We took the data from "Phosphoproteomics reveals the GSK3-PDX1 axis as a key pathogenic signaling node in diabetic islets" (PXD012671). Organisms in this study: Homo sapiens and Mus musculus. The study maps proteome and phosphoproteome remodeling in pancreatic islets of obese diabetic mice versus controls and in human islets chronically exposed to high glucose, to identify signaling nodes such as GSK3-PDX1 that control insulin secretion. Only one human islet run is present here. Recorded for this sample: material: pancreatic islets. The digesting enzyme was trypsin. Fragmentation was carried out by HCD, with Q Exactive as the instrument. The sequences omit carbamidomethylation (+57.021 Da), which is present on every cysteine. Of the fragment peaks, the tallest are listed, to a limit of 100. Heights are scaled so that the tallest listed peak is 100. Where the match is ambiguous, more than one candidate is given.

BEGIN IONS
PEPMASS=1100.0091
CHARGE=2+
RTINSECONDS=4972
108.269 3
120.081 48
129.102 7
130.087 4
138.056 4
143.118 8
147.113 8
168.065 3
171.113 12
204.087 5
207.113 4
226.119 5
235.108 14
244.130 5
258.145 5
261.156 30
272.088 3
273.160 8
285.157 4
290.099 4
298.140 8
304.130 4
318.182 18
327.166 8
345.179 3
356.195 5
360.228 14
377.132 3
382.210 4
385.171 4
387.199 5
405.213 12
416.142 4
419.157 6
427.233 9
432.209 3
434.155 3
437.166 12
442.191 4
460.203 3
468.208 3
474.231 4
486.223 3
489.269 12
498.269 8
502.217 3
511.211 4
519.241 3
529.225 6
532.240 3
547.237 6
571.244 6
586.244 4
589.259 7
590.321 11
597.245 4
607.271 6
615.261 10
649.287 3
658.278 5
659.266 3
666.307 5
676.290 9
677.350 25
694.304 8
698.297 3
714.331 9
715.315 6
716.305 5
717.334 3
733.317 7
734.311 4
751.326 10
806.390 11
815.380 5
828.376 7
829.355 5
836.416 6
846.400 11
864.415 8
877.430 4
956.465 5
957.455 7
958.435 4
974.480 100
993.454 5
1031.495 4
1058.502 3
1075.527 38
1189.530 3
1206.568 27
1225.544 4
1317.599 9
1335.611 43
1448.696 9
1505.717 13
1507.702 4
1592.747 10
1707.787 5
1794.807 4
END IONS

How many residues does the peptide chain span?
Residue count: 21.

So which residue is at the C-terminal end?
Lysine (K).

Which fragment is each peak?
mz,ion
147.113,y1 +K
261.156,y2 +N
360.228,y3 +V
489.269,y4 +E
590.321,y5 +T
677.350,y6 +S
806.390,y7 +E
877.430,y8 +A
974.480,y9 +P
1075.527,y10 +T
1206.568,y11 +M
1335.611,y12 +E
1448.696,y13 +I
1505.717,y14 +G
1592.747,y15 +S
1707.787,y16 +D
1794.807,y17 +S
171.113,b2 +GL
318.182,b3 +F
405.213,b4 +S
607.271,b6 +SD
694.304,b7 +S
751.326,b8 +G
864.415,b9 +I
993.454,b10 +E
1225.544,b12 +MT
129.102,y1-H2O
130.087,y1-NH3
244.130,y2-NH3
956.465,y9-H2O
957.455,y9-NH3
1058.502,y10-NH3
1317.599,y12-H2O
387.199,b4-H2O
474.231,b5-H2O
589.259,b6-H2O
676.290,b7-H2O
733.317,b8-H2O
846.400,b9-H2O
143.118,a2
666.307,a7
836.416,a9
207.113,int FS-CO
235.108,int FS
258.145,int SGI
272.088,int SSD-H2O
290.099,int SSD
298.140,int PAE
377.132,int SSDS
385.171,int PAES
437.166,int FSSD
486.223,int PAEST
615.261,int PAESTE
120.081,imm. F

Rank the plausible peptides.
GLFSSDSGIEMTPAESTEVNK (0.99)

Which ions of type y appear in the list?
y1, y2, y3, y4, y5, y6, y7, y8, y9, y10, y11, y12, y13, y14, y15, y16 and y17.